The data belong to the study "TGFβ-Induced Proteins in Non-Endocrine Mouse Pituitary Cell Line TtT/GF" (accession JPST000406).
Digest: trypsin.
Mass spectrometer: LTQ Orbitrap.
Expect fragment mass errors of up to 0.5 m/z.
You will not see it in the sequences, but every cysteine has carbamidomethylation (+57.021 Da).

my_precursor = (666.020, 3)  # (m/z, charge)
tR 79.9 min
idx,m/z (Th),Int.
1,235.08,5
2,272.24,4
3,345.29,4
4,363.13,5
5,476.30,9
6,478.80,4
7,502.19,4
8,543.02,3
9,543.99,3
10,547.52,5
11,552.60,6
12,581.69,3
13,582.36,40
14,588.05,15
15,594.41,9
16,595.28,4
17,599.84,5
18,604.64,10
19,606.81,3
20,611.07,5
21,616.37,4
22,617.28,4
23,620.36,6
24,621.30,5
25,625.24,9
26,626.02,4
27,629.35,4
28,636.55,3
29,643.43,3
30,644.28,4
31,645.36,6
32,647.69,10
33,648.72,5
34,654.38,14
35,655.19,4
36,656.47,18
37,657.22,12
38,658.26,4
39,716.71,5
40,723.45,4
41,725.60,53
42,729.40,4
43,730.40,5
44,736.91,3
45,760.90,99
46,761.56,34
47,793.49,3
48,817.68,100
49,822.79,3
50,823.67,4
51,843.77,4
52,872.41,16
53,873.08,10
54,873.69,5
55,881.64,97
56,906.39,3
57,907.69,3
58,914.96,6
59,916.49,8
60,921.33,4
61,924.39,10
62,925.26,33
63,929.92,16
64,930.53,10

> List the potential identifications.
- FSQLAEAYEVLSDEVK[Label:13C(6)]R[Label:13C(6)] [0.99]

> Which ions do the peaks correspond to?
543.99 -> y9++, 625.24 -> y10++, 725.60 -> y12++, 760.90 -> y13++, 817.68 -> y14++, 881.64 -> y15++, 588.05 -> y15+++, 925.26 -> y16++, 235.08 -> b2, 363.13 -> b3, 476.30 -> b4, 872.41 -> y15-H2O++, 729.40 -> b7-H2O

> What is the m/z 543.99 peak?
The annotation at m/z 543.99 is y9++, which stands for the last 9 residues (EVLSDEVKR), charge 2+.

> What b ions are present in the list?
b2, b3 and b4.

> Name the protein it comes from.
DnaJ homolog subfamily A member 3, mitochondrial (Dnaja3, Q99M87), residues 135 to 151.